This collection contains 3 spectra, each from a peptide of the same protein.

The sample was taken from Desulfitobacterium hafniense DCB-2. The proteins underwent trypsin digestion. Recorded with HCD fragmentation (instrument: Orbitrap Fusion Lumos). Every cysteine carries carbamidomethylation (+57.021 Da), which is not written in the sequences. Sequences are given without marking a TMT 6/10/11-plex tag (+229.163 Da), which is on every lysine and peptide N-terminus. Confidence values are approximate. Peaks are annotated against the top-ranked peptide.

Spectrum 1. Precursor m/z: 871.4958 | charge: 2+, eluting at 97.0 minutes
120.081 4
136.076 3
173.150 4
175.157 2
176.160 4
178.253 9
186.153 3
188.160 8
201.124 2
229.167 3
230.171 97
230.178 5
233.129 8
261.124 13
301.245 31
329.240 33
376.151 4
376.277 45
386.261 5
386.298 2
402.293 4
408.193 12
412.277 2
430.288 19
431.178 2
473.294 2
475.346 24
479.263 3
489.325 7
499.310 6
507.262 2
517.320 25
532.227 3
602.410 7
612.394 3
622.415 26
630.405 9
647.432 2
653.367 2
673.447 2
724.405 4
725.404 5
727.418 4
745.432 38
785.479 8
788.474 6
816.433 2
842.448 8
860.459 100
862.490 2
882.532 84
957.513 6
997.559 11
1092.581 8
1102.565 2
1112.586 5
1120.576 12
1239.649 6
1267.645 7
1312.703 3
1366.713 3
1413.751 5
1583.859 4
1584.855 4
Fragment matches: [(120.081, "immonium F"), (136.076, "immonium Y"), (201.124, "SL internal"), (230.171, "cleaved tag"), (233.129, "PY-CO internal"), (261.124, "PY internal"), (301.245, "a1"), (329.240, "b1"), (376.151, "DPY internal"), (376.277, "y1"), (402.293, "a2"), (408.193, "PYF internal"), (412.277, "b2-H2O"), (430.288, "b2"), (431.178, "SLDD internal"), (475.346, "y2"), (489.325, "a3"), (499.310, "b3-H2O"), (507.262, "PYFV internal"), (517.320, "b3"), (602.410, "a4"), (612.394, "b4-H2O"), (622.415, "y3"), (630.405, "b4"), (727.418, "b5-H2O"), (745.432, "b5"), (785.479, "y4"), (842.448, "b6-H2O"), (860.459, "b6"), (862.490, "parent-H2O(2+)"), (882.532, "y5"), (957.513, "b7"), (997.559, "y6"), (1092.581, "a8"), (1102.565, "b8-H2O"), (1112.586, "y7"), (1120.576, "b8"), (1239.649, "a9"), (1267.645, "b9"), (1312.703, "y9"), (1366.713, "b10"), (1413.751, "y10")]
Possible sequences:
1) VTSLDDPYFVK | 99%

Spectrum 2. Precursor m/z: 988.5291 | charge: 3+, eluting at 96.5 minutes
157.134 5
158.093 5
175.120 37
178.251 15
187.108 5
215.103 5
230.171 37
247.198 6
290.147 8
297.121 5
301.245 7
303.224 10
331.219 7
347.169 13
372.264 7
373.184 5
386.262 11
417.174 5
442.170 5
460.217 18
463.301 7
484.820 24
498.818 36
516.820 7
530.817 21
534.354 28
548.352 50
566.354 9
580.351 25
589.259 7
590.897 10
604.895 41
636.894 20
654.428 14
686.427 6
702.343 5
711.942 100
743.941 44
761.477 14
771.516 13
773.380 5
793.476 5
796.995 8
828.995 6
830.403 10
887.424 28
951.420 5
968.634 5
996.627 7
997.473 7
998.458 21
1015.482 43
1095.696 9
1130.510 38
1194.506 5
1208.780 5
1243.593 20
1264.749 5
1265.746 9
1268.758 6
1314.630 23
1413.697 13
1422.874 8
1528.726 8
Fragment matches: [(158.093, "y1-NH3"), (175.120, "y1"), (230.171, "cleaved tag"), (290.147, "y2"), (303.224, "a1"), (331.219, "b1"), (373.184, "y3-CH4SO"), (460.217, "y4-CH4SO"), (530.817, "b6(2+)"), (580.351, "b7(2+)"), (589.259, "y5-CH4SO"), (636.894, "b8(2+)"), (686.427, "b9(2+)"), (702.343, "y6-CH4SO"), (743.941, "b10(2+)"), (771.516, "b3-CH4SO"), (773.380, "y7-CH4SO"), (793.476, "b11(2+)"), (828.995, "b12(2+)"), (830.403, "y8-CH4SO"), (887.424, "y9-CH4SO"), (951.420, "y9"), (996.627, "b6-CH4SO"), (1015.482, "y10-CH4SO"), (1095.696, "b7-CH4SO"), (1130.510, "y11-CH4SO"), (1194.506, "y11"), (1208.780, "b8-CH4SO"), (1243.593, "y12-CH4SO"), (1314.630, "y13-CH4SO"), (1413.697, "y14-CH4SO"), (1422.874, "b10-CH4SO"), (1528.726, "y15-CH4SO")]
Possible sequences:
1) TM(+15.99)KPGAVLVDVAIDQGGAIESM(+15.99)DR | 99%

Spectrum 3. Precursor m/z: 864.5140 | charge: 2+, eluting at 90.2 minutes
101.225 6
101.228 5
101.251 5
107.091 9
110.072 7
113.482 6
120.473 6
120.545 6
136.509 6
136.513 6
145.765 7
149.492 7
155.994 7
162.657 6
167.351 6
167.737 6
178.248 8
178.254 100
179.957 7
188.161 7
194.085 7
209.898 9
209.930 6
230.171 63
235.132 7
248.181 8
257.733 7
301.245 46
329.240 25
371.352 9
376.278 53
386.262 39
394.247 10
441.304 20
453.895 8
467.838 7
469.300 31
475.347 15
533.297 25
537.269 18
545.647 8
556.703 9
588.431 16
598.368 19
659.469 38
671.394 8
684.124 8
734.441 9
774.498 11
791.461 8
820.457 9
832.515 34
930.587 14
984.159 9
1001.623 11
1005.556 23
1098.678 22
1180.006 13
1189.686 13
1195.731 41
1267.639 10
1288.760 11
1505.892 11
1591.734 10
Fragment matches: [(230.171, "cleaved tag"), (301.245, "a1"), (329.240, "b1"), (376.278, "y1"), (386.262, "b2"), (469.300, "b3-CH4SO"), (475.347, "y2"), (533.297, "b3"), (537.269, "PPAGVD internal"), (588.431, "y3"), (598.368, "y10(2+)"), (659.469, "y4"), (734.441, "b6-CH4SO"), (774.498, "y5"), (791.461, "b7-CH4SO"), (832.515, "parent-CH4SO(2+)"), (930.587, "y7"), (1001.623, "y8"), (1005.556, "b9-CH4SO"), (1098.678, "y9"), (1189.686, "b11-CH4SO"), (1195.731, "y10"), (1288.760, "b12-CH4SO")]
Possible sequences:
1) VGM(+15.99)PPAGVDALVK | 99%

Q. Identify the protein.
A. Alanine dehydrogenase (Dhaf_2068, B8FRW7).

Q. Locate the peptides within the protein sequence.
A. VGMPPAGVDALVK (16-28), TMKPGAVLVDVAIDQGGAIESMDR (257-280), VTSLDDPYFVK (281-291).

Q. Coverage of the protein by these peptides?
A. A total of 48 of 371 residues (13%).